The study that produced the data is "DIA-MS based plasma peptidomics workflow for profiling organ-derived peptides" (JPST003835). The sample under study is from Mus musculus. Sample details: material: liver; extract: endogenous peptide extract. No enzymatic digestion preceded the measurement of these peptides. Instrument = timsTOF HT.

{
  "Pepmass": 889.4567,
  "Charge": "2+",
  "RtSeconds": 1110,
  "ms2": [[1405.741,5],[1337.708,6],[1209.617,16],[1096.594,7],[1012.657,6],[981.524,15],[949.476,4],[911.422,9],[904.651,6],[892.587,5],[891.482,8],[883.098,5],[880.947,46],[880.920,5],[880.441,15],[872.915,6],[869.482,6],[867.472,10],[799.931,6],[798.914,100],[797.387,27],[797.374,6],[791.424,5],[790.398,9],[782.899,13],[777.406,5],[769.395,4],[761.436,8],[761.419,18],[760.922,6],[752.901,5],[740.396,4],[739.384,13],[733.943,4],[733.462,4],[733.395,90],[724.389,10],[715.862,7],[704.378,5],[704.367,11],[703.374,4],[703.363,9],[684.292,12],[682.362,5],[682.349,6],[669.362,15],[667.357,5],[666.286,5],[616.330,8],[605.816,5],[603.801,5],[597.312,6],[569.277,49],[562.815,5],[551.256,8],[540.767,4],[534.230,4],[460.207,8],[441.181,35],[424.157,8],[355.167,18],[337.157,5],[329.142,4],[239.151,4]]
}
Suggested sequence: [+42.0106]-ATSASSHLNKGIKQMY - 99%
Formula: C76H124N22O25S
Theoretical neutral mass: 1776.8829 Da
Precursor mass error: +9.0 ppm
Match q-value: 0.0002
Marked peaks: 355.167 [b4-H2O]; 424.157 [y3-NH3]; 441.181 [y3]; 460.207 [b5]; 569.277 [y4]; 616.330 [y10++]; 666.286 [b7-H2O]; 669.362 [b13++]; 682.362 [y5]; 684.292 [b7]; 703.363 [y12++]; 724.389 [b14-H2O++]; 733.395 [b14++]; 739.384 [y6]; 790.398 [b15-NH3++]; 797.374 [b8]; 798.914 [b15++]; 867.472 [y7]; 880.441 [p-H2O++]; 880.947 [p-NH3++]; 911.422 [b9]; 981.524 [y8]; 1209.617 [b12]; 1337.708 [b13]; 1405.741 [y12]